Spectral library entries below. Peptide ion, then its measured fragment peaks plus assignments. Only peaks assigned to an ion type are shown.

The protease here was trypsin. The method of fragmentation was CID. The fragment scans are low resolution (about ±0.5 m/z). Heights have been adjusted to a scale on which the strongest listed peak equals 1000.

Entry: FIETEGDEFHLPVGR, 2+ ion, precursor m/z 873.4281
428.2/659 "y4"
743.4/257 "y13^2"
764.3/264 "a7"
792.2/268 "b7"
825.3/294 "y7"
864.2/734 "p-H2O^2"
954.4/261 "y8"
1126.5/294 "y10"
1205.4/234 "b10"
1318.6/1000 "b11"
1319.6/337 "b11 13C"
Est. probability: 99%

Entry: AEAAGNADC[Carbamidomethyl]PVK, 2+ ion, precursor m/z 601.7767
343.2/247 "b4 or y3"
497.2/170 "b6-NH3"
501.7/501 "y10^2"
568.2/265 "b7-NH3"
592.9/1000 "p-H2O^2"
618.2/203 "y5"
689.3/222 "y6"
860.4/711 "y8"
1002.4/209 "y10"
1056.4/250 "b11"
Est. probability: 99%